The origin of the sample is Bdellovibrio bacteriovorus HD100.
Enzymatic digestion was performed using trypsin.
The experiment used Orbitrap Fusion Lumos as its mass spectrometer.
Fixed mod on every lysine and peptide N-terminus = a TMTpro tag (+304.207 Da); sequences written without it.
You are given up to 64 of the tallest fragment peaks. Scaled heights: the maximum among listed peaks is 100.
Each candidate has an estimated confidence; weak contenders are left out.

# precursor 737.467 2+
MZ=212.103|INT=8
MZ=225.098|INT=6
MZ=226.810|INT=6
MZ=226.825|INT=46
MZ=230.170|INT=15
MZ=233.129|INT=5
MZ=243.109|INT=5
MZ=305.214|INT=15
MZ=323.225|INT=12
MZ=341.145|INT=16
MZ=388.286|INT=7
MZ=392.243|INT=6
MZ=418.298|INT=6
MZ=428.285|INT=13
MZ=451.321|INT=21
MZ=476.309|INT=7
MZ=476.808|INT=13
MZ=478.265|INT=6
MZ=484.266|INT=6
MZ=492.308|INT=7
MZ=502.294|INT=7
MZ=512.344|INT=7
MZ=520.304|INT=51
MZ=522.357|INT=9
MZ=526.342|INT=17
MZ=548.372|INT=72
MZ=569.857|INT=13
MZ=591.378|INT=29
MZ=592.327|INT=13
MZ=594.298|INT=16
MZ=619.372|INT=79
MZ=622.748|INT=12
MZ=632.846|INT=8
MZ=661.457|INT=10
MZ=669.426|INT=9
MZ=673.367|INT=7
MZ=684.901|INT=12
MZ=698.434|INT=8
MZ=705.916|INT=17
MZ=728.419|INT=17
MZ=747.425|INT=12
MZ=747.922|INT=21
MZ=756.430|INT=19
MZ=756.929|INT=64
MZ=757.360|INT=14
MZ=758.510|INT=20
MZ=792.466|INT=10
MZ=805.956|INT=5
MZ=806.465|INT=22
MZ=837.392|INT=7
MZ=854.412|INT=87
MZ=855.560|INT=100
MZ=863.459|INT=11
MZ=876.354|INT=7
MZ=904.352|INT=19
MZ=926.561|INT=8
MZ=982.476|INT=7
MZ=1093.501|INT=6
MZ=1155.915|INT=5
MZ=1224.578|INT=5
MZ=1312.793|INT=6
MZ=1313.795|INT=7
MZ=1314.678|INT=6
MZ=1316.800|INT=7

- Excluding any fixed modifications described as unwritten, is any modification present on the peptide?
  No modification to report.

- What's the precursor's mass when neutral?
  The expression (m/z − 1.00728) × 2 evaluates to 1472.919 Da.

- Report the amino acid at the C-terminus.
  Lysine (K)

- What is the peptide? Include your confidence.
  SQVPPLPK 99%

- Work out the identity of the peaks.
  m/z 451.321: y1
m/z 548.372: y2
m/z 661.457: y3
m/z 758.510: y4
m/z 855.560: y5
m/z 428.285: y5^2
m/z 392.243: b1
m/z 520.304: b2
m/z 619.372: b3
m/z 926.561: b6
m/z 502.294: b2-18
m/z 492.308: a2
m/z 591.378: a3
m/z 305.214: whole tag

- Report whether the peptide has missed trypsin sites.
  No, none.